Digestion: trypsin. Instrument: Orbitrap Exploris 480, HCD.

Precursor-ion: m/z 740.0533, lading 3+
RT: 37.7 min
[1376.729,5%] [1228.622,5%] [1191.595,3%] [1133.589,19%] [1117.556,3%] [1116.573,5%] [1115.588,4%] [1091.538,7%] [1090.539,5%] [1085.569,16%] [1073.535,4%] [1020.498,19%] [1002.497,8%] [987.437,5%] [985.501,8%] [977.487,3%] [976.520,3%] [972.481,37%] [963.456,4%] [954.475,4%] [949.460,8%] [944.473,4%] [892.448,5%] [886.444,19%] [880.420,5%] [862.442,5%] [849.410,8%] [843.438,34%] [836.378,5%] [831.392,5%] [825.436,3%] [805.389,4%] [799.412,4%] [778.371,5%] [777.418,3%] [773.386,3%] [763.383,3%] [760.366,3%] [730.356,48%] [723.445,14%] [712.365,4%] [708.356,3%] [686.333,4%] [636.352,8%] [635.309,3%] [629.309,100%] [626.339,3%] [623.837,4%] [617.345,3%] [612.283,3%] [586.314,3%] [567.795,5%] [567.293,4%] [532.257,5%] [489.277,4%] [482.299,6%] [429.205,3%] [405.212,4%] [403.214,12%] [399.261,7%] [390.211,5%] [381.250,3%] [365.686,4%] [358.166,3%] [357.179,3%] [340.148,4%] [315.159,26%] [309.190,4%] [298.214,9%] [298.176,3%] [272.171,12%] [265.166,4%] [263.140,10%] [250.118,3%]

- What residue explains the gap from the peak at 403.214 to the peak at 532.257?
  The two peaks differ by 129.043; this matches glutamate (E), residue mass 129.043.

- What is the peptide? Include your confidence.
  AILTTNYDQLLELTPEMPR
Reliability: very high, 99%
Close rivals: none

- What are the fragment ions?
  y2	272.171
b3	298.214
y5²⁺	315.159
int(DQL)	357.179
y6²⁺	365.686
b4-H2O	381.250
b4	399.261
y3	403.214
b5-H2O	482.299
y4	532.257
y5-NH3	612.283
y5	629.309
y12-H2O²⁺	712.365
y6	730.356
b7	777.418
y7-H2O	825.436
y7	843.438
b8	892.448
y8-H2O	954.475
y8	972.481
b9-H2O	1002.497
b9	1020.498
y9	1085.569
b10-H2O	1115.588
b10-NH3	1116.573
b10	1133.589
Apparently also in the isolation window: QYLISSMGLDQVSYFVSQR, 3+, precursor 741.04. Ions: y3 390.211, b3 405.212, y4 489.277, y5 636.352, y6 799.412, y7 886.444